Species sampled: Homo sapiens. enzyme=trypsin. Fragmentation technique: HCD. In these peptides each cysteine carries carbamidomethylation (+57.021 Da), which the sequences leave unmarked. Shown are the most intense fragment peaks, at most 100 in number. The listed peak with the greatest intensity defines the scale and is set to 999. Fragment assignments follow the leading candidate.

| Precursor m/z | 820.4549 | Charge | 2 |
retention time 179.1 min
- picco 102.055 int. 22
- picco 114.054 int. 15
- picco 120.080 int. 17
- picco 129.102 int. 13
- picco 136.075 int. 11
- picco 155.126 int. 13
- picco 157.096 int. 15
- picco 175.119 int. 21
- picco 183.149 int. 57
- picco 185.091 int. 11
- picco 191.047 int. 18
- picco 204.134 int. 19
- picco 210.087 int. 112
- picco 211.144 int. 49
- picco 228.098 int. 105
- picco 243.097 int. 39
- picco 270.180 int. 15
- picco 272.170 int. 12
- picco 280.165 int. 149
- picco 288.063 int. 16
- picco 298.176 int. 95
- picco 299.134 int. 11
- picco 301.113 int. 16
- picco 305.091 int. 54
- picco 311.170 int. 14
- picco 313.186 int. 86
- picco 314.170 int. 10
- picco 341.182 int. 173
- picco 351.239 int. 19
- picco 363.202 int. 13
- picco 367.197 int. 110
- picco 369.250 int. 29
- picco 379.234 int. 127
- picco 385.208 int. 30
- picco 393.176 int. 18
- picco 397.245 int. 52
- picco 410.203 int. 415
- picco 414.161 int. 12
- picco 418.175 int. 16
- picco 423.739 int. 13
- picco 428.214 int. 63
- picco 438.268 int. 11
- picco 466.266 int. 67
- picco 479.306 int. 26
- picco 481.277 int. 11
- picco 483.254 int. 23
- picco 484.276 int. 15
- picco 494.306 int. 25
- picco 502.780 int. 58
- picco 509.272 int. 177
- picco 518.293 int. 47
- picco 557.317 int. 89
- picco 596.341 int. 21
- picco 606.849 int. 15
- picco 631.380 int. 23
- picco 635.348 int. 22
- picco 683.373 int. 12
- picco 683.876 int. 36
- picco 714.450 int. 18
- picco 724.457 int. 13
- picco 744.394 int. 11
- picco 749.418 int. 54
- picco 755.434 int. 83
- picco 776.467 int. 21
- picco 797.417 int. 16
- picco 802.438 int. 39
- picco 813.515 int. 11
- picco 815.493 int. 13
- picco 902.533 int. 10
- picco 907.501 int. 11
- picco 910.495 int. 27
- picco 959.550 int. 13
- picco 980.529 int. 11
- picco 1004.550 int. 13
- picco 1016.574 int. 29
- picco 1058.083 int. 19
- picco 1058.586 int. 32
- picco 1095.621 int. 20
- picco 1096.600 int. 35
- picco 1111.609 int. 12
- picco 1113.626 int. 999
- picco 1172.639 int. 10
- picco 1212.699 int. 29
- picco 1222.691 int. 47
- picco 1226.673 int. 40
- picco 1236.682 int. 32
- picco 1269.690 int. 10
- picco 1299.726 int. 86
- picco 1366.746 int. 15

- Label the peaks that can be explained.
  y2 at 204.134 | y5 at 518.293 | y6 at 631.380 | y8 at 815.493 | y9 at 902.533 | y10 at 959.550 | y11 at 1016.574 | y12 at 1113.626 | y12^2 at 557.317 | y13 at 1212.699 | y13^2 at 606.849 | y14 at 1299.726 | y16^2 at 755.434 | b2 at 228.098 | b3 at 341.182 | b4 at 428.214 | y1-H2O at 129.102 | y12-H2O at 1095.621 | y12-NH3 at 1096.600 | b2-H2O at 210.087 | b4-H2O at 410.203 | b5-H2O at 509.272 | a3 at 313.186 | int(PI-CO) at 183.149 | int(PI) at 211.144 | int(PIS-H2O) at 280.165 | int(PIS) at 298.176 | int(PGGS) at 299.134 | int(VPGG) at 311.170 | int(PISV) at 397.245 | int(PGGSAL) at 483.254

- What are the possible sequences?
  {"(+43.01)-SPISVPGGSALISNLGK": "99%"}

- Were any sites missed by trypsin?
  No.